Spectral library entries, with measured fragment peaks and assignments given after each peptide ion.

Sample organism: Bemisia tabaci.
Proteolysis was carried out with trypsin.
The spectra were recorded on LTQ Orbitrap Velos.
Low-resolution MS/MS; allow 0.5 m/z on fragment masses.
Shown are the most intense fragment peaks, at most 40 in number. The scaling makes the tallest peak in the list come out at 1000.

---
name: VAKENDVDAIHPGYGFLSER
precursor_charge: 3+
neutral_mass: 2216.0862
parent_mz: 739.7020
mz_values: [428.5,513.4,572.9,581.9,582.9,597.0,657.4,674.1,674.9,677.4,683.3,707.0,708.2,718.2,728.1,730.6,731.5,781.1,782.0,838.6,871.4,872.4,895.6,896.5,928.4,951.1,952.0,960.1,960.9,1022.2,1024.1,1025.4,1026.4,1027.4,1055.4,1056.4,1162.4,1163.4,1192.6,1193.5]
intensity_values: [62,345,159,147,70,256,92,288,51,86,1000,360,89,48,57,92,116,231,88,102,167,64,428,89,70,97,77,576,176,75,148,776,392,135,160,93,54,46,118,55]
assignment: [null,"y9++","y10-H2O++","y10++",null,"b11++","b6","y12++ or b13++",null,null,"y18+++","y19+++","y6",null,null,null,"y13++","y14++",null,"y15++","y7 or b8",null,"y16++",null,"y8","y17-H2O++",null,"y17++",null,"b19++","y18++","y9","y9 isotope",null,"b10","b10 isotope","y10","y10 isotope","b11","b11 isotope"]
How sure: 99%